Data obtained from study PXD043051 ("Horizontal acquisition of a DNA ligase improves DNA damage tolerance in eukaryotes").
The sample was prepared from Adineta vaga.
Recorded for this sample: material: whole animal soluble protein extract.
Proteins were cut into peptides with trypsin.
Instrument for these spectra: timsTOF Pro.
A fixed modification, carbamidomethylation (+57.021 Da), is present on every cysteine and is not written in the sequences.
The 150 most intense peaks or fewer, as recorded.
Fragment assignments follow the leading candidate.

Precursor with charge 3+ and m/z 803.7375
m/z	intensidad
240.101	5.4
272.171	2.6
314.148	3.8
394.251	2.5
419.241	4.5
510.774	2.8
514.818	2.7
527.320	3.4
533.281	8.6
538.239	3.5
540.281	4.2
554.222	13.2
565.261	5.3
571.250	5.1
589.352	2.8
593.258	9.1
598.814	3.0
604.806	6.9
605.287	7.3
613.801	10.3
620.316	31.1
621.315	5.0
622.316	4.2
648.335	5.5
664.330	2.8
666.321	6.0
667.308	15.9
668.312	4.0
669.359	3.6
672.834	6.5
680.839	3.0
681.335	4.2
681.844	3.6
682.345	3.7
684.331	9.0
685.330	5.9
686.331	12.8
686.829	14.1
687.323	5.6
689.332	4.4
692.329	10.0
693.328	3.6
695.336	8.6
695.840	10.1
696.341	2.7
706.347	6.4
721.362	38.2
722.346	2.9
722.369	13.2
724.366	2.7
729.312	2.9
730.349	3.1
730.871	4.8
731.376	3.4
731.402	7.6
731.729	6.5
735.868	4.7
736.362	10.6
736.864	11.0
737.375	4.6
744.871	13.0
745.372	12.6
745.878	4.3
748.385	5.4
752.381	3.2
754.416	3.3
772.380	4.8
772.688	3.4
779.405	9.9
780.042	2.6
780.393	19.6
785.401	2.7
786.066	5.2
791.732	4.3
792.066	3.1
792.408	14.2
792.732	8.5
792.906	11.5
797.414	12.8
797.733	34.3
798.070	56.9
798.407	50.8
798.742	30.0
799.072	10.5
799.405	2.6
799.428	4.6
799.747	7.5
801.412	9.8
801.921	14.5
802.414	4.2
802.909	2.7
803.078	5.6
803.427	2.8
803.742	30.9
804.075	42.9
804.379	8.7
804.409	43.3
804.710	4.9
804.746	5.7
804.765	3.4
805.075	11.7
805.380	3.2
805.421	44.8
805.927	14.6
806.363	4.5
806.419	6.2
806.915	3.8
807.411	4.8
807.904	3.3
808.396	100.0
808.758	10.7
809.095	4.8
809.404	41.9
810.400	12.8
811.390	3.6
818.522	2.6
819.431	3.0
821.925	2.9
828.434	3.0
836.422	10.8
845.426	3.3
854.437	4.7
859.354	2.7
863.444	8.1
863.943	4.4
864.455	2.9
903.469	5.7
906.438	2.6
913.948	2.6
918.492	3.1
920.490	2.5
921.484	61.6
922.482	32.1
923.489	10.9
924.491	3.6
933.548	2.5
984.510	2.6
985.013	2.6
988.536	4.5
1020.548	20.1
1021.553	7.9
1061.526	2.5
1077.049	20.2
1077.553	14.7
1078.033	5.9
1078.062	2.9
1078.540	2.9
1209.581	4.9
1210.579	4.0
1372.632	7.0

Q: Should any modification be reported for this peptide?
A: No.

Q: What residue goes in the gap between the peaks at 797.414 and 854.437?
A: A residue mass of 57.021, that of glycine (G), matches the observed gap of 57.023.

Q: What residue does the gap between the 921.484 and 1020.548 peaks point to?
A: Taking the difference yields 99.064, in agreement with valine (V), residue mass 99.068.

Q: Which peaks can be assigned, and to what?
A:
  240.101 b2-NH3+
  272.171 y2+
  314.148 b3+
  419.241 y3+
  510.774 y9++
  533.281 y4+
  540.281 b10-H2O++
  554.222 b5-NH3+
  571.250 b5+
  605.287 b11-NH3++
  613.801 b11++
  620.316 y5+
  621.315 y5+ iso1
  666.321 b6-H2O+
  667.308 b6-NH3+
  668.312 b6-NH3+ iso1
  684.331 b6+
  685.330 b6+ iso1
  686.331 b12-H2O++
  686.829 b12-NH3++
  695.336 b12++
  695.840 b12++ iso1
  696.341 b12++ iso2
  721.362 y6+
  722.369 y6+ iso1
  735.868 b13-H2O++
  736.362 b13-NH3++
  736.864 b13-NH3++ iso1
  744.871 b13++
  745.372 b13++ iso1
  745.878 b13++ iso2
  779.405 b7-H2O+
  780.393 b7-NH3+
  792.408 b14-H2O++
  792.906 b14-H2O++ iso1
  797.414 b7+
  797.733 precursor-H2O+++
  798.070 precursor-NH3+++
  798.407 precursor-NH3+++ iso1
  798.742 precursor-NH3+++ iso2
  799.072 precursor-NH3+++ iso3
  801.412 b14++
  801.921 b14++ iso1
  803.742 precursor+++
  804.075 precursor+++ iso1
  804.409 precursor+++ iso2
  804.746 precursor+++ iso3
  808.396 y7+
  809.404 y7+ iso1
  810.400 y7+ iso2
  836.422 b8-H2O+
  854.437 b8+
  863.444 y15++
  863.943 y15++ iso1
  903.469 y8-H2O+
  921.484 y8+
  922.482 y8+ iso1
  923.489 y8+ iso2
  924.491 y8+ iso3
  984.510 y17++
  985.013 y17++ iso1
  1020.548 y9+
  1021.553 y9+ iso1
  1077.049 y19++
  1077.553 y19++ iso1
  1078.062 y19++ iso2
  1209.581 b11-NH3+
  1210.579 b11-NH3+ iso1
  1372.632 b12-NH3+

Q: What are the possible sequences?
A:
- QQGQELLGKDEYVLSTSNFPR	confident

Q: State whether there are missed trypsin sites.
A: 1, namely after K9.

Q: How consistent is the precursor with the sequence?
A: The expected m/z is 803.7397, making the error -2.7 ppm.

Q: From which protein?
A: Glutamate--cysteine ligase (EDS130_LOCUS6816, A0A813VI58, Adineta ricciae), residues 129 to 149; number of other genes with the same peptide: 8.

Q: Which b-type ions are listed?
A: b3, b5, b6, b7, b8, b11, b12, b13 and b14.